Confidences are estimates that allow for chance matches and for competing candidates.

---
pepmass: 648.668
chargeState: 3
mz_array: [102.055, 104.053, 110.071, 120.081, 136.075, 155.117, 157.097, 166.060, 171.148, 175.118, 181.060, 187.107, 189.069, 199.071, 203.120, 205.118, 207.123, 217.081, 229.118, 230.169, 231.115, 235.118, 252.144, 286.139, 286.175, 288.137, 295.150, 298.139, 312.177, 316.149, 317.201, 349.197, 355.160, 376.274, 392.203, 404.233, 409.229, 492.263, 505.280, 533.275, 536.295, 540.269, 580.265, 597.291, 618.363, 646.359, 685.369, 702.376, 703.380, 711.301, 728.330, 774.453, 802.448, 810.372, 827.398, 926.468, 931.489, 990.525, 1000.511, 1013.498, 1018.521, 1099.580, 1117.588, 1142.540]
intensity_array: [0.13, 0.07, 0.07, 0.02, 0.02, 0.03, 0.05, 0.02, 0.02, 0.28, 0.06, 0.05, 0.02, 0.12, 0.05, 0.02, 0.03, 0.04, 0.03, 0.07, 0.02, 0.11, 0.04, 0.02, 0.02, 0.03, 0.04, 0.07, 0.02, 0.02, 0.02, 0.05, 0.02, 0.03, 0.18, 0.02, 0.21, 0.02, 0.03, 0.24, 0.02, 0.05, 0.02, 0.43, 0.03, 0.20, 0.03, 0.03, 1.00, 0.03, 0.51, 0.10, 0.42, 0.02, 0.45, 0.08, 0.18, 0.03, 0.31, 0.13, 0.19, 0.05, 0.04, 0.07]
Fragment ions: 175.118 = y1; 312.177 = y2; 409.229 = y3; 205.118 = y3++; 540.269 = y4; 597.291 = y5; 728.330 = y6; 827.398 = y7; 926.468 = y8; 1013.498 = y9; 1142.540 = y10; 317.201 = b1; 404.233 = b2; 533.275 = b3; 646.359 = b4; 703.380 = b5; 802.448 = b6; 931.489 = b7; 1018.521 = b8; 1117.588 = b9; 295.150 = y2-NH3; 392.203 = y3-NH3; 580.265 = y5-NH3; 711.301 = y6-NH3; 810.372 = y7-NH3; 685.369 = b5-H2O; 1000.511 = b8-H2O; 1099.580 = b9-H2O; 505.280 = a3; 618.363 = a4; 774.453 = a6; 990.525 = a8; 157.097 = internal GV; 187.107 = internal SV; 189.069 = internal MG; 199.071 = internal SE-H2O; 203.120 = internal VM-CO; 207.123 = internal PH-CO; 217.081 = internal SE; 229.118 = internal VE; 231.115 = internal VM; 235.118 = internal PH; 286.139 = internal GVE; 286.175 = internal SVV; 288.137 = internal VMG; 298.139 = internal VES-H2O; 316.149 = internal VES; 102.055 = immonium E; 104.053 = immonium M; 110.071 = immonium H; 230.169 = cleaved tag
Putative peptide: (+229.16)-SSELGVESVVMGMPHR
Posterior probability: 0.99
Other possibilities: -
Modified residues: a TMT 6/10/11-plex tag on the N-terminus; Formula: C79[13C]4H139N22[15N]O26S2; Calculated monoisotopic mass: 1942.9808 Da; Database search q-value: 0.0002; Species: Nematostella vectensis; Precursor neutral mass: 1942.982 Da; Residues the ladder does not order: none

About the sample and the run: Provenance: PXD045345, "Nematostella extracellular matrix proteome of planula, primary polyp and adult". Taxonomy: Nematostella vectensis. Sample details: material: decellularized mesoglea (extracellular matrix). Digestion: trypsin. For these measurements the instrument was Q Exactive.